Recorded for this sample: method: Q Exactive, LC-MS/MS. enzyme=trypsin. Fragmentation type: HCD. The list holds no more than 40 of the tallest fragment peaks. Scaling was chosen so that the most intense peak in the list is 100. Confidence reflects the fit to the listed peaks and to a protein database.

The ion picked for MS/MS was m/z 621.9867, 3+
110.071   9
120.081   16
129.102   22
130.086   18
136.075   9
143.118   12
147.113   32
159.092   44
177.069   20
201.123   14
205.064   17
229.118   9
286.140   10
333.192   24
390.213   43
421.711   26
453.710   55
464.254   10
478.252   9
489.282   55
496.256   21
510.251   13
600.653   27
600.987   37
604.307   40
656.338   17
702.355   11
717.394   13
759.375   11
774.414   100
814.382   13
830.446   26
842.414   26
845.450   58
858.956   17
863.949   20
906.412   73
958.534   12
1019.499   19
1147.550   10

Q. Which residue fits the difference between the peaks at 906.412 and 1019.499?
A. A residue mass of 113.084, that of leucine or isoleucine (L/I), matches the observed gap of 113.087.

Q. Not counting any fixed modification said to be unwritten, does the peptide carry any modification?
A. Yes, it bears oxidation on M1.

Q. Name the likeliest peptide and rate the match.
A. M[+15.9949]GPFRVSDLAGLDVGWK
Confidence in the match: 0.99
Runners-up: none in contention

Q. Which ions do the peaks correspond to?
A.
m/z 120.08: imm(F)
m/z 129.10: y1-H2O
m/z 130.09: y1-NH3
m/z 147.11: y1
m/z 159.09: imm(W)
m/z 177.07: a2
m/z 201.12: internal-DL-CO
m/z 205.06: b2
m/z 229.12: internal-DL
m/z 286.14: internal-GLD
m/z 333.19: y2
m/z 390.21: y3
m/z 453.71: b8²⁺
m/z 489.28: y4
m/z 510.25: b9²⁺
m/z 600.65: prec-CH4SO³⁺
m/z 600.99: prec-CH4SO³⁺ 13C
m/z 604.31: y5
m/z 702.36: internal-PFRVSD
m/z 717.39: y6
m/z 774.41: y7
m/z 830.45: y15²⁺
m/z 842.41: b8-CH4SO
m/z 845.45: y8
m/z 858.96: y16²⁺
m/z 906.41: b8
m/z 958.53: y9
m/z 1019.50: b9
m/z 1147.55: b11

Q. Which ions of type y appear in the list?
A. y1, y2, y3, y4, y5, y6, y7, y8, y9, y15 and y16.